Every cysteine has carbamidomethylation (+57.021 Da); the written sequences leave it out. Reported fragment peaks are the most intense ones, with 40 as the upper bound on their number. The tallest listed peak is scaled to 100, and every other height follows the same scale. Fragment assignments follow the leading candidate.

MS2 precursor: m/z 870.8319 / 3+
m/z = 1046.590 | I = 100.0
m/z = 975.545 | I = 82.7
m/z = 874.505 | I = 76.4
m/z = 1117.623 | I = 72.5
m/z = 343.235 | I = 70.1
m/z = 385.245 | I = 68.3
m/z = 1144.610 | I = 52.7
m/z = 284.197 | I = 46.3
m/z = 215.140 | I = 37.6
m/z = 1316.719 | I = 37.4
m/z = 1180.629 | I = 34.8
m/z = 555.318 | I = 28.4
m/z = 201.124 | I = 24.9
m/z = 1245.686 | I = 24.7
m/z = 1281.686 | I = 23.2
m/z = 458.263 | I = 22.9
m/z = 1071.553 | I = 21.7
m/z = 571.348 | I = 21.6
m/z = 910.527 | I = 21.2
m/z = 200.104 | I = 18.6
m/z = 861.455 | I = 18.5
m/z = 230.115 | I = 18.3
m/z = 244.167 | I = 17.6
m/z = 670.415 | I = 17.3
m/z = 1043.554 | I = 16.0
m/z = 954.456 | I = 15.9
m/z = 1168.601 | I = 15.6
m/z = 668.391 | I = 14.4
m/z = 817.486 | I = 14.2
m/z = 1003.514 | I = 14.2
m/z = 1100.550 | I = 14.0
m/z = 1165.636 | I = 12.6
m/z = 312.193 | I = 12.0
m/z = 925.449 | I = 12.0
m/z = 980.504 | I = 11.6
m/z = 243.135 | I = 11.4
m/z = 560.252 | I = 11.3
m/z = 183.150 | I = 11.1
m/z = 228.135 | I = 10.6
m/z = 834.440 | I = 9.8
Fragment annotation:
343.235  y3
458.263  y4
571.348  y5
670.415  y6
817.486  y7
874.505  y8
975.545  y9
1046.590  y10
1117.623  y11
1245.686  y12
1316.719  y13
284.197  b3
385.245  b4
200.104  int(AQ)
201.124  int(SL)
215.140  int(LT)
230.115  int(ATG)
243.135  int(LE)
312.193  int(LTP)
555.318  int(PGTSLV)
ID: GLLTPGTSLVLLEAQAATGFVIDPVK (near certain, 99%)
Modifications: none
Theoretical neutral mass: 2609.4680 Da
Cleavages seen: 13 of 25
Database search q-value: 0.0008
Neutral mass: 2609.474 Da

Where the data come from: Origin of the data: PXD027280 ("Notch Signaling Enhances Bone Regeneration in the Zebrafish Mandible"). This one is from Danio rerio. Conditions of this sample: material: regenerating mandible tissue. Protease: trypsin. The mass spectrometer used for acquisition was Q Exactive HF. Where isotope peaks gave a fragment's charge, it was converted to its singly charged m/z.